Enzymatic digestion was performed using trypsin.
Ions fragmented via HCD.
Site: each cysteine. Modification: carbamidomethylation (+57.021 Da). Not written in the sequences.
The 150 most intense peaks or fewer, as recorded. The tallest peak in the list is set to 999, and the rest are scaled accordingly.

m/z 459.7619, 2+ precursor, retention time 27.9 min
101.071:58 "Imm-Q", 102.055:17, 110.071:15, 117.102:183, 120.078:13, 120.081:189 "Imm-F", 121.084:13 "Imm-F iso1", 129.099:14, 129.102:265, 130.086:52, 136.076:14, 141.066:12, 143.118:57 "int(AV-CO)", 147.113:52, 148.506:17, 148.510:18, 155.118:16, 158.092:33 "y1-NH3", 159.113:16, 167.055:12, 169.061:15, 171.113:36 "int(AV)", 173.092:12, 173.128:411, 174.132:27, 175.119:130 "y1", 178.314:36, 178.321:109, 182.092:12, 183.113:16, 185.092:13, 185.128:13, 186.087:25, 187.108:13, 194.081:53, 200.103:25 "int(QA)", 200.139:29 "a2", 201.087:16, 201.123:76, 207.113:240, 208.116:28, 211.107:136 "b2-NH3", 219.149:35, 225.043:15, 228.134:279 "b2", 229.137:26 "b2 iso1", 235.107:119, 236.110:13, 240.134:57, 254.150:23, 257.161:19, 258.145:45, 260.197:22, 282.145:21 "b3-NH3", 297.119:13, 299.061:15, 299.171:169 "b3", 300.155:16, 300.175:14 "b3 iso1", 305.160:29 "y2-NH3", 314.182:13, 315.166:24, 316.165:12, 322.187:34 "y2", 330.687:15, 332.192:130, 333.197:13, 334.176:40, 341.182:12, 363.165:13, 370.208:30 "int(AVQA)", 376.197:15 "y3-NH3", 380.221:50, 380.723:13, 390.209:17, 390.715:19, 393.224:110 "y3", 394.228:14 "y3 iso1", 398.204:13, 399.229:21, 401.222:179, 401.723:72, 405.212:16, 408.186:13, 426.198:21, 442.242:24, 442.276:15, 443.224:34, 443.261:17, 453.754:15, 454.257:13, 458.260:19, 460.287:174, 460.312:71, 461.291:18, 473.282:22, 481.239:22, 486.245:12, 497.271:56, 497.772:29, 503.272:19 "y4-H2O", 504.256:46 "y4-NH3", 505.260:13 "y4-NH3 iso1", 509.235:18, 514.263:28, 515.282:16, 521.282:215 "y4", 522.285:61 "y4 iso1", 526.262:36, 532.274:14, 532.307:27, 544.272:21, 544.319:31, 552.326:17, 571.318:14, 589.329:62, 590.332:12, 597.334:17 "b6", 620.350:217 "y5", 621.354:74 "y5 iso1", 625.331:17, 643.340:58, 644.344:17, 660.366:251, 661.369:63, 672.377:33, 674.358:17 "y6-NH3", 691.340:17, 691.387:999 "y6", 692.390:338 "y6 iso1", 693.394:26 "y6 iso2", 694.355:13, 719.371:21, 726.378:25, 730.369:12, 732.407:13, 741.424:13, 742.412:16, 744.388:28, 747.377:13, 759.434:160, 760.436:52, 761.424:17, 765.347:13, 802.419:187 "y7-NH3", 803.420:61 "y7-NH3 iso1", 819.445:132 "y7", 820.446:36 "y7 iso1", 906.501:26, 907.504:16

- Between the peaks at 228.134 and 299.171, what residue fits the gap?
  Difference 71.037, in line with alanine (A) (residue mass 71.037).

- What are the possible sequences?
  * VQAVQAFR (99%)
Looks chimeric with: SLKEGQTVSFVAEKGQK, charge 4, m/z 459.75; its peaks: y1 147.11, b2 201.12, y3 332.19, b4 458.26, y4 460.29, b5 515.28, y5 589.33, b6 643.34, y6 660.37, b7 744.39, y7 759.43, y8 906.50